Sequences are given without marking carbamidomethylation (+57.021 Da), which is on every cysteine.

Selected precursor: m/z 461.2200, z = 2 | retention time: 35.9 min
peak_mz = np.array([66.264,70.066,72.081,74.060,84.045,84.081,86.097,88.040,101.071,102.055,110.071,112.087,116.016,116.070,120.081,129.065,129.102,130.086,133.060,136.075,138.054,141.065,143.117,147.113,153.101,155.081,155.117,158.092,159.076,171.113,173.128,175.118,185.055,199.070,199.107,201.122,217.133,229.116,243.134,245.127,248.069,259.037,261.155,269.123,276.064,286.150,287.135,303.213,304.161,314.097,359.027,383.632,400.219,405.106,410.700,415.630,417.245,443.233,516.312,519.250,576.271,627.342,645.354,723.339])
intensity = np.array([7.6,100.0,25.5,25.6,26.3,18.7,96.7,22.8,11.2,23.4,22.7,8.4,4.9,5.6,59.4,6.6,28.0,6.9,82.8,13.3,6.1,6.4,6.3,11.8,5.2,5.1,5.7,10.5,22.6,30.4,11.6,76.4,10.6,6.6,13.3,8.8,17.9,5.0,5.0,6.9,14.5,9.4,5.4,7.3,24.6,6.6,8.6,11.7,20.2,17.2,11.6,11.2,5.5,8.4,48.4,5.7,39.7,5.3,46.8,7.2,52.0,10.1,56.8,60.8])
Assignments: 175.118 = y1 +R | 304.161 = y2 +E | 519.250 = y4 +NT | 576.271 = y5 +G | 723.339 = y6 +F | 410.700 = y7(2+) +P | 199.107 = b2 +TP | 158.092 = y1-NH3 | 286.150 = y2-H2O | 287.135 = y2-NH3 | 74.060 = a1 | 171.113 = a2 | 70.066 = imm P | 84.045 = imm E-H2O | 102.055 = imm E | 112.087 = imm R-NH3 | 120.081 = imm F
Interpretation: TPFGNTER - good, 90%
Modified residues: none; Theoretical neutral mass: 920.4352 Da; Precursor error: -10.6 ppm; Intensity explained: 42%; Cleavages seen: 6 of 7; Protein's organism: Mus musculus; Neutral mass: 920.425 Da

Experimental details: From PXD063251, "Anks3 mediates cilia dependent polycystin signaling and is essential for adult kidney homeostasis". The sample was obtained from Mus musculus. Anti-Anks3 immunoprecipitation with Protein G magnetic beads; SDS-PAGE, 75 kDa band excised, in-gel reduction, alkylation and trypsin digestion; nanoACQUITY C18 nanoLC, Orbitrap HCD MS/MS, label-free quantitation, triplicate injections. Experimental condition: strain: Pkd1 flox/flox; Pax8rtTA; TetOCre; material: primary kidney cell culture; extract: anti-Anks3 immunoprecipitate, 75 kDa gel band. The protease used was trypsin. Instrument for these spectra: Q Exactive Plus.